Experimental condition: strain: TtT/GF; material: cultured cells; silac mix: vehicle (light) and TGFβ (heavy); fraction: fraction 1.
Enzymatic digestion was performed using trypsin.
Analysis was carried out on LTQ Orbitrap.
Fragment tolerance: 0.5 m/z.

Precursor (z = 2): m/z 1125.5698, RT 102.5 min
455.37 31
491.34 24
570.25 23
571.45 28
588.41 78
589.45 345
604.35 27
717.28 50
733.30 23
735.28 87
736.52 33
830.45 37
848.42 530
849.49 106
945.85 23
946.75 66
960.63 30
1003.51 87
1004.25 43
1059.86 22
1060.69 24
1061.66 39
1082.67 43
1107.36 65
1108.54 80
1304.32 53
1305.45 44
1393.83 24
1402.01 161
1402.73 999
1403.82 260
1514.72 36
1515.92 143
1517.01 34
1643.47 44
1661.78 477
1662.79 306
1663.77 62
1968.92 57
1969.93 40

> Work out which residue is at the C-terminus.
It is lysine (K).

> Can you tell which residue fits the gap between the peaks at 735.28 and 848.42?
The observed gap, 113.14, agrees with the residue mass of leucine or isoleucine (L/I), 113.08.

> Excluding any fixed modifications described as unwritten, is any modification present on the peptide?
Yes, modified as follows: a heavy SILAC label on K19.

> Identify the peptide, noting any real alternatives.
EDPFVFIPEDDPLFPPIEK(+6), probability 99%

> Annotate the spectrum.
589.45 y5; 946.75 y8; 1061.66 y9; 1402.73 y12; 1515.92 y13; 1003.51 y17^2; 588.41 b5; 735.28 b6; 848.42 b7; 1514.72 b13; 1661.78 b14; 1968.92 b17; 571.45 y5-H2O; 570.25 b5-H2O; 717.28 b6-H2O; 830.45 b7-H2O; 1403.82 y12 13C; 1517.01 y13 13C; 1969.93 b17 13C

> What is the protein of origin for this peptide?
RNA cytosine C(5)-methyltransferase NSUN2 (Nsun2, Q1HFZ0), residues 516 to 534.

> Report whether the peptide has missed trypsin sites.
None present.

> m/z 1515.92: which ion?
The identity of the m/z 1515.92 peak is y13: the last 13 residues (IPEDDPLFPPIEK), charge 1+.